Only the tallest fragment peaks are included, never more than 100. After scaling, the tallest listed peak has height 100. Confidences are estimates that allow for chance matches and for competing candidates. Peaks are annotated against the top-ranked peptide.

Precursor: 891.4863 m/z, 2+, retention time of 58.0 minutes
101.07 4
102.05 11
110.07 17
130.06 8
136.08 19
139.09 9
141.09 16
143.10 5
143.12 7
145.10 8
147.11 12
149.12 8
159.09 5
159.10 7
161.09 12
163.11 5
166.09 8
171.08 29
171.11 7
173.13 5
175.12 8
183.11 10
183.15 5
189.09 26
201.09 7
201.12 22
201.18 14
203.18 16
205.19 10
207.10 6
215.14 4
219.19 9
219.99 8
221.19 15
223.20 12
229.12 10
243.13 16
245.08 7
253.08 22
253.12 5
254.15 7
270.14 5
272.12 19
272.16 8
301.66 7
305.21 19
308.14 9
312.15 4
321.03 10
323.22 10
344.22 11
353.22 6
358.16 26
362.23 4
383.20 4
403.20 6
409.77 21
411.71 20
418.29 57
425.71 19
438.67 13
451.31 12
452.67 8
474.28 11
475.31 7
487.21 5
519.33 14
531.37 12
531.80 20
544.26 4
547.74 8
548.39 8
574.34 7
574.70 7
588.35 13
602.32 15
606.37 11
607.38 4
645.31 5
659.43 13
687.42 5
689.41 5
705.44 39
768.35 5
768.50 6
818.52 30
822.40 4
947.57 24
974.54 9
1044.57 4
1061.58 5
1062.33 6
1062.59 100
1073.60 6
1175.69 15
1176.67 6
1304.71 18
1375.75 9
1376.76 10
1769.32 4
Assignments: 207.10 = y2 +ST | 308.14 = y3 +T | 418.29 = b1 +(itraq8)-L | 519.33 = b2 +T | 606.37 = b3 +S | 705.44 = b4 +V | 818.52 = b5 +L | 947.57 = b6 +E | 1062.59 = b7 +D | 1175.69 = b8 +I | 1304.71 = b9 +E | 1375.75 = b10 +A | 102.05 = y1-H2O | 189.09 = y2-H2O | 687.42 = b4-H2O | 1044.57 = b7-H2O | 254.15 = int AVT-H2O | 272.16 = int AVT | 358.16 = int LED | 1376.76 = b10 M+1
Proposed peptide: (itraq8)-LTSVLEDIEAVTST (near certain)
Modifications: an iTRAQ 8-plex tag on the N-terminus
Molecular formula: C70[13C]7H132N17[15N]O29
Mass error: -1.8 ppm
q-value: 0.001
Precursor neutral mass: 1780.958 Da
Residues whose order the peaks leave open: S13-T14

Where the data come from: Taxon: Penaeus vannamei. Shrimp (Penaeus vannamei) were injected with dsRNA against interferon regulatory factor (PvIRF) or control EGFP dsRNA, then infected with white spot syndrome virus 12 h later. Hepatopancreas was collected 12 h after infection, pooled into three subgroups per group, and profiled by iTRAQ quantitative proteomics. Experimental condition: material: hepatopancreas; treatment: white spot syndrome virus infection; time: 12 h post infection. Proteins were cut into peptides with trypsin. Mass spectrometer: Q Exactive HF.